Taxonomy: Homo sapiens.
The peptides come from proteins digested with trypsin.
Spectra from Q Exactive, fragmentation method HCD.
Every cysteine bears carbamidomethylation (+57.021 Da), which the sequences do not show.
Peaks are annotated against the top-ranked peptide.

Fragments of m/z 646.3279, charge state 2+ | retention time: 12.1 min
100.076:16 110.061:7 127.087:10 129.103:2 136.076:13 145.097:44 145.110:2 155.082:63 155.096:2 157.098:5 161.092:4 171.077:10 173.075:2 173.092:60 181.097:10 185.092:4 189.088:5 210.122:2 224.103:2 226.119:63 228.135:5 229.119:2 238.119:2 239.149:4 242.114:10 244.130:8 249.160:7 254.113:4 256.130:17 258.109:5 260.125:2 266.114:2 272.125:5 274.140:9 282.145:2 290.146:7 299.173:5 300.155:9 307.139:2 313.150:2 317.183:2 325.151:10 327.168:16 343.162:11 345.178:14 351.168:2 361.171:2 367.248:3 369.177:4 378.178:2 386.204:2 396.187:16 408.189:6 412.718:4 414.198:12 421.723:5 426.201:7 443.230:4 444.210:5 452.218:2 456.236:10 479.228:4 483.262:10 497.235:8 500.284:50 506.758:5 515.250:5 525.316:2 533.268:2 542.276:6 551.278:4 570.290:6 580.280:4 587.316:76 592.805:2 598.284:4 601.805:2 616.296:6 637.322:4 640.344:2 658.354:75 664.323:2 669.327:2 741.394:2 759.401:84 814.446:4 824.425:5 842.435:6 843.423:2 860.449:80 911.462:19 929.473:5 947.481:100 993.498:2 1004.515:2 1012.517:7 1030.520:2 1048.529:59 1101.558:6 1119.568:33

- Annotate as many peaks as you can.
  290.15 [y2+ +RD], 500.28 [y4+ +PL], 587.32 [y5+ +S], 658.35 [y6+ +A], 759.40 [y7+ +T], 860.45 [y8+ +T], 947.48 [y9+ +S], 1048.53 [y10+ +T], 1119.57 [y11+ +A], 173.09 [b2+ +AT], 244.13 [b3+ +A], 345.18 [b4+ +T], 386.20 [y3-NH3+], 483.26 [y4-NH3+], 570.29 [y5-NH3+], 640.34 [y6-H2O+], 741.39 [y7-H2O+], 842.44 [y8-H2O+], 843.42 [y8-NH3+], 421.72 [y8-H2O++], 929.47 [y9-H2O+], 1030.52 [y10-H2O+], 1101.56 [y11-H2O+], 551.28 [y11-H2O++], 601.81 [y12-H2O++], 155.08 [b2-H2O+], 226.12 [b3-H2O+], 327.17 [b4-H2O+], 414.20 [b5-H2O+], 515.25 [b6-H2O+], 616.30 [b7-H2O+], 145.10 [a2+], 317.18 [a4+], 637.32 [prec-H2O++], 157.10 [int(SP-CO)], 161.09 [int(TS-CO)], 171.08 [int(TS-H2O)], 185.09 [int(SP)], 189.09 [int(TS)], 238.12 [int(ASP-H2O)], 242.11 [int(ATS-H2O)], 256.13 [int(ASP)], 260.13 [int(ATS)], 274.14 [int(TAT)], 361.17 [int(TATS)], 367.25 [int(PLR)]

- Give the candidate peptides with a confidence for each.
  ATATSTTASPLRD
Confidence: near certain, 99%

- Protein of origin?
  Prolyl hydroxylase EGLN2 (EGLN2, Q96KS0), residues 66 to 78.

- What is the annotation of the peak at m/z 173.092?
  You are looking at b2+ at m/z 173.092, which corresponds to the first 2 residues (AT), charge 1+.

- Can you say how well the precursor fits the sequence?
  The theoretical value, m/z 646.3281, yields a relative error of -0.2 ppm.